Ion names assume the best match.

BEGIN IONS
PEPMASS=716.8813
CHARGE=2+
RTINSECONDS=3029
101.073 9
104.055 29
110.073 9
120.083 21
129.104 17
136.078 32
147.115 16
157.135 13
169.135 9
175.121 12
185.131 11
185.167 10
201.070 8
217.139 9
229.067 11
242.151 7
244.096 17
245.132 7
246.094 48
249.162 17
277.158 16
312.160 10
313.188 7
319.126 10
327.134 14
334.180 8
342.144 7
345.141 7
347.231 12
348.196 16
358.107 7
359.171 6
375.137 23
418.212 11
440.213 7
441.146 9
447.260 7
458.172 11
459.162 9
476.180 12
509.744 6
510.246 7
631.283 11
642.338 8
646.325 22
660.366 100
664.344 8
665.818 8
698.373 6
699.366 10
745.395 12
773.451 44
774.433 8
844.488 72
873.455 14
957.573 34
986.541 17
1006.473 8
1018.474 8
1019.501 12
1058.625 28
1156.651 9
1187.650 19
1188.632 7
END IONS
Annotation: 147.12 = y1 | 347.23 = y3 | 660.37 = y6 | 773.45 = y7 | 844.49 = y8 | 957.57 = y9 | 1058.63 = y10 | 246.09 = b2 | 375.14 = b3 | 129.10 = y1-18 | 229.07 = b2-17 | 358.11 = b3-17 | 458.17 = b4-18 | 459.16 = b4-17 | 157.14 = internal LA-28 | 185.13 = internal LA | 244.10 = internal NE | 104.06 = imm. M
Potential peptides:
#1 MNETLALPTDSLK | firm
Mods: none; Calculated monoisotopic mass: 1431.7279 Da; Precursor mass error: +14.0 ppm; Bond coverage: 8 of 12; Precursor neutral mass: 1431.748 Da; Order not shown by the fragments: M1-N2, P8-D10, S11-L12
Apparently also in the isolation window: YIAVLQVPETSGR, charge 2, m/z 716.91; its peaks: 175.12 = y1 | 277.16 = b2 | 348.20 = b3 | 646.33 = y6 | 745.40 = y7 | 873.46 = y8 | 986.54 = y9 | 1156.65 = y11

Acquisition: Sample details: material: bacterial cells; medium: meat simulation medium; time: exponential growth phase. The peptides come from proteins digested with trypsin. Note that the data were acquired on Q Exactive HF-X with HCD fragmentation.